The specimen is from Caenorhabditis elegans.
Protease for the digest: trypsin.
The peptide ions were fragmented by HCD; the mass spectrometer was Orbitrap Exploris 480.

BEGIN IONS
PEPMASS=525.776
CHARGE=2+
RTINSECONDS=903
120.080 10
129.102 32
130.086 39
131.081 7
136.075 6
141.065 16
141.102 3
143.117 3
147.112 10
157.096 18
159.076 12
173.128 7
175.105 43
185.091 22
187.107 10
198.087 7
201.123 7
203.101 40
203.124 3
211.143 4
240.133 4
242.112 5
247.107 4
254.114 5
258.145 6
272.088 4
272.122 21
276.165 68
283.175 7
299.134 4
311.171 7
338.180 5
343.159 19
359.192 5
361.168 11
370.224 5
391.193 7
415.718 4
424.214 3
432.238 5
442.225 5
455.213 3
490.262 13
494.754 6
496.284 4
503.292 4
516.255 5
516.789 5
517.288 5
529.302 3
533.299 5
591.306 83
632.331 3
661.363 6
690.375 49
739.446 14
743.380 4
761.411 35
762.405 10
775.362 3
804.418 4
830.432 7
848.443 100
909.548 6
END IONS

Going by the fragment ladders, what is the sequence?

The 2+ precursor at m/z 525.776 corresponds to a neutral mass of 1049.537 Da.

y ions read from the C-terminal end; the starting point is water plus a proton (19.018):
y2 276.165: +257.147 = perhaps E + K, or R + T (order unknown)
y3 391.193: +115.028 = D
y4 490.262: +99.069 = V
y5 591.306: +101.044 = T
y6 690.375: +99.069 = V
y7 761.411: +71.036 = A
y8 848.443: +87.032 = S
Between the last y ion and the whole peptide (MH+): 202.10 = possibly T + T

Take a proton (1.007) as the start and read the b series from the N-terminus:
b2 203.101: +202.094 = perhaps A + M, or T + T (order unknown)
b4 361.168: +158.067 = perhaps A + S, or G + T (order unknown)

These singly charged ions give only part of the sequence: <gap 202.094>SAVTVD<gap 257.147>.

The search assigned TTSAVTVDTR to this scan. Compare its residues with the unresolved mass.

The gap of 202.094 is TT, calculated 202.095.
The gap of 257.147 is TR, calculated 257.149.
The peptide's calculated mass is 1049.535 Da.

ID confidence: 99%
What each peak is: 276.17 [y2]; 391.19 [y3]; 490.26 [y4]; 591.31 [y5]; 690.38 [y6]; 761.41 [y7]; 848.44 [y8]; 203.10 [b2]; 361.17 [b4]; 830.43 [y8-H2O]; 415.72 [y8-H2O++]; 185.09 [b2-H2O]; 272.12 [b3-H2O]; 343.16 [b4-H2O]; 442.23 [b5-H2O]; 175.11 [a2]; 131.08 [SA-CO internal]; 141.07 [SA-H2O internal]; 159.08 [SA internal]; 173.13 [VT-CO internal]; 201.12 [VT internal]; 240.13 [SAV-H2O internal]; 258.15 [SAV internal]; 359.19 [TSAV internal]